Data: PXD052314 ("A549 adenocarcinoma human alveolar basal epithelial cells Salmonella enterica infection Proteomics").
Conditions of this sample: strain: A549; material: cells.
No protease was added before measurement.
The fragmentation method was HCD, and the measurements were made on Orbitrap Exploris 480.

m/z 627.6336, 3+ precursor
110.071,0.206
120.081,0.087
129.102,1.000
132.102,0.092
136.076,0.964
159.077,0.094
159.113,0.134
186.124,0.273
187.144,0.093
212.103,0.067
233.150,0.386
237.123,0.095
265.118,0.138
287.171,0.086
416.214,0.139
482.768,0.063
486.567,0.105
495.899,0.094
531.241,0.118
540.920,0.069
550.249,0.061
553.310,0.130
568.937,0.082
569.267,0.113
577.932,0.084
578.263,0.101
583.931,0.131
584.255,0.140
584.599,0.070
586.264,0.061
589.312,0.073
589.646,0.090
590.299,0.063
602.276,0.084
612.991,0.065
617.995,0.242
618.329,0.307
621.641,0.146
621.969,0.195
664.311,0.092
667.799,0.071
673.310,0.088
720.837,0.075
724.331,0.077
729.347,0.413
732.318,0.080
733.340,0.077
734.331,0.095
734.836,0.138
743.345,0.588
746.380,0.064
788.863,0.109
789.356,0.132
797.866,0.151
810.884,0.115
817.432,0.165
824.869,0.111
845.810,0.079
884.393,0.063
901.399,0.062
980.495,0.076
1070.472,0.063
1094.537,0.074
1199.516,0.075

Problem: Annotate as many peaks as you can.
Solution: 132.102: y1 +I; 233.150: y2 +T; 817.432: y7; 980.495: y8 +Y; 1094.537: y9 +N; 733.340: y13 2+; 797.866: y14 2+ +E; 159.077: b2 +TG; 287.171: b3 +K; 416.214: b4 +E; 531.241: b5 +D; 602.276: b6 +A; 673.310: b7 +A; 901.399: b9 +NN; 743.345: b14 2+; 824.869: b15 2+ +Y; 788.863: y14-H2O 2+; 789.356: y14-NH3 2+; 734.836: b14-NH3 2+; 186.124: int GK; 237.123: int YT-CO; 265.118: int YT; 110.071: H immonium; 136.076: Y immonium

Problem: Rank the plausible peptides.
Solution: TGKEDAANNYARGHYTI
Probability correct: 0.99
Competing matches: none

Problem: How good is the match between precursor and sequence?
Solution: The calculated m/z comes out at 627.6344, for an error of -1.2 ppm.

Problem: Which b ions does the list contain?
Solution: b2, b3, b4, b5, b6, b7, b9, b14 and b15.

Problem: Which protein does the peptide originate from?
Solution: Tubulin alpha-1A chain (TUBA1A, Q71U36, Homo sapiens), residues 94 to 110 (not unique: other genes encoding it, 4).

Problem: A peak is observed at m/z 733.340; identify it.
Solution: Assignment for m/z 733.340: y13 2+, i.e. the last 13 residues (DAANNYARGHYTI), charge 2+.